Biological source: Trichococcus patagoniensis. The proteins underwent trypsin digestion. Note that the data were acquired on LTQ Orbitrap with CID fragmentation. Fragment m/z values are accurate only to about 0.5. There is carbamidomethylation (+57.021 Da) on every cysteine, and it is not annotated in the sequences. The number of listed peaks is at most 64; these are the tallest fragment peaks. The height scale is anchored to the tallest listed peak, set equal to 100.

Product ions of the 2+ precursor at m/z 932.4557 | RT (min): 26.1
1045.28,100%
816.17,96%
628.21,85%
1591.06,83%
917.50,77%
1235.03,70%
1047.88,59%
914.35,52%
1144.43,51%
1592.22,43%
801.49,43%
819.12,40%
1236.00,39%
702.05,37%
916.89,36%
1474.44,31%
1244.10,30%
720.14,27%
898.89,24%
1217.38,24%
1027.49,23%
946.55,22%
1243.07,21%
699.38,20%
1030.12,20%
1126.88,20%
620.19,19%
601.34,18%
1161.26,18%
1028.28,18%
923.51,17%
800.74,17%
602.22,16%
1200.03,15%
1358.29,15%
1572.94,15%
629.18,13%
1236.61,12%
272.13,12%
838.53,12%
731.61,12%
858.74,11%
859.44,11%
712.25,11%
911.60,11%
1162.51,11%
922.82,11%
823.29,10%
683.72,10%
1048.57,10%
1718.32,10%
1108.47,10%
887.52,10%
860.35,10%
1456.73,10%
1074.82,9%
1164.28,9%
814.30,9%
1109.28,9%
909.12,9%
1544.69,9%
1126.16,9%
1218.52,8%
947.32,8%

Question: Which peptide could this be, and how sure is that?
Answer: AFTGEDVVQTPVTEENK
Reliability: very high, 99%

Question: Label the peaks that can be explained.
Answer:
* 1045.28 = y9
* 816.17 = y7
* 917.50 = y8
* 1144.43 = y10
* 819.12 = b8
* 702.05 = b7-H2O
* 1474.44 = b14
* 720.14 = b7
* 620.19 = y5
* 923.51 = p-H2O^2+
* 1358.29 = y12
* 823.29 = y15^2+
* 1544.69 = y14

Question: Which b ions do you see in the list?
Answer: b7, b8 and b14.